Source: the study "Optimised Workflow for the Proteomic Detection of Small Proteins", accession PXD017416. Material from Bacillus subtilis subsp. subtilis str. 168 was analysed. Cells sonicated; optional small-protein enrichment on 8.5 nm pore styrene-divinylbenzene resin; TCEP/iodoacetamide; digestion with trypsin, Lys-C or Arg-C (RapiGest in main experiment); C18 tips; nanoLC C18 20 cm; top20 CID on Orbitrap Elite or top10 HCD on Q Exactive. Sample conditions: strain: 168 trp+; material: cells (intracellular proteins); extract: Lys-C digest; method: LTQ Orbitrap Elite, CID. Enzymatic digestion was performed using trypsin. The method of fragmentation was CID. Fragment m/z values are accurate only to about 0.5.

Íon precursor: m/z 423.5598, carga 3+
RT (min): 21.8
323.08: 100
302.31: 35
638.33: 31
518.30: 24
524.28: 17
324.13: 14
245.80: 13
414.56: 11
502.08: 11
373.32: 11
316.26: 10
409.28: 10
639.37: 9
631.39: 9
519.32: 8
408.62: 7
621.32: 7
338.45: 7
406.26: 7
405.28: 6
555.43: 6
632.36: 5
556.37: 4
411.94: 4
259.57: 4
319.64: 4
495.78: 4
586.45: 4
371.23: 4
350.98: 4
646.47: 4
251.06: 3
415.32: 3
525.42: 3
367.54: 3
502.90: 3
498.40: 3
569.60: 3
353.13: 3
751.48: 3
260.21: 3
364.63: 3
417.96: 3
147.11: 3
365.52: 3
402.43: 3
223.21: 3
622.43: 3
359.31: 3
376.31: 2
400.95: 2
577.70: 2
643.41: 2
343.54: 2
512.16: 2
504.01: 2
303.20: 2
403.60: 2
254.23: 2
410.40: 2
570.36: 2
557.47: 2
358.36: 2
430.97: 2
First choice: PRTYLNDYVK (prob. 0.99)
Mods: none
Molecular formula: C58H89N15O17
Intensity explained: 33%
Bonds covered: 7 of 9
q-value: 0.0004
Measured neutral mass: 1267.658 Da
Peak identities: y1+ (147.11); y3+ (409.28); y4+ (524.28); y5+ (638.33); y5++ (319.64); y6+ (751.48); y6++ (376.31); y9++ (586.45); b2+ (254.23); b4+ (518.30); b5+ (631.39); b5++ (316.26); b6++ (373.32); y3+ M+1 (410.40); b4+ M+1 (519.32); y4+ M+1 (525.42); b5+ M+1 (632.36); y5+ M+1 (639.37)